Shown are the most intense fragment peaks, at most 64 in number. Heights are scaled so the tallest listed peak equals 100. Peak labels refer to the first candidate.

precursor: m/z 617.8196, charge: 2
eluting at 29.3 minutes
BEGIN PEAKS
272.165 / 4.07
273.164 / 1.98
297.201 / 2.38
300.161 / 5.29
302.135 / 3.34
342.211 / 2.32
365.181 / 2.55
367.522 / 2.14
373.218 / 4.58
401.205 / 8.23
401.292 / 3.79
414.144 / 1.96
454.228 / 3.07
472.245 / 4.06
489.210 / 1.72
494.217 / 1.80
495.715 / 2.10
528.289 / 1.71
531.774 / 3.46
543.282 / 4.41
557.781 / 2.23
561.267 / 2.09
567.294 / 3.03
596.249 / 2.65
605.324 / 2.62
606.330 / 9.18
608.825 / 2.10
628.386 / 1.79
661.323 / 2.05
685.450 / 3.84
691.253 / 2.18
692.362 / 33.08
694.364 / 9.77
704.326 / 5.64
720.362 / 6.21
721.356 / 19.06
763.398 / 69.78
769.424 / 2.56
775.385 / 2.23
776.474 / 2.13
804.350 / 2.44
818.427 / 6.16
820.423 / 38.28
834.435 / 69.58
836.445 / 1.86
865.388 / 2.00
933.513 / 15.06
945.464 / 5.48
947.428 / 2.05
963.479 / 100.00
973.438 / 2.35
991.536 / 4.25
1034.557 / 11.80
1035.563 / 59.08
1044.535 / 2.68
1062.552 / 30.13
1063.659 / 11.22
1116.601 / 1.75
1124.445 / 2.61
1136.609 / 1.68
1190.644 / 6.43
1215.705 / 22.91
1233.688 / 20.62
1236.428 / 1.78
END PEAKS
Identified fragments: 272.165: b3+, 401.205: b4+, 401.292: y3+, 454.228: b5-H2O+, 472.245: b5+, 531.774: y9++, 543.282: b6+, 567.294: y10++, 692.362: y5+, 763.398: y6+, 834.435: y7+, 945.464: y8-H2O+, 947.428: b9+, 963.479: y8+, 1044.535: y9-H2O+, 1062.552: y9+
Peptide candidates:
1. TAVEAAC(+57.02)MLLR, probability 99%
Modified residues: carbamidomethylation on C7
Chemical formula: C51H91N15O16S2
Theoretical neutral mass: 1233.6210 Da
Precursor mass error: +3.0 ppm
Matched intensity: 52%
Cleavages seen: 8 of 10
Residues the ladder does not order: C7-M8, L10-R11

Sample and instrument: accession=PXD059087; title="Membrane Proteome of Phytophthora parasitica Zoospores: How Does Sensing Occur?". The sample material stems from Phytophthora nicotianae. Experimental condition: material: zoospore flagella membrane fraction; time: zoospore stage; medium: V8 liquid medium, then 2% water agar for 7 days, zoospores released in water; extract: membrane-enriched (Mem-PER), SDS-PAGE gel band in-gel tryptic digest. Peptides were generated by digestion with trypsin. The measurements were made on timsTOF Pro.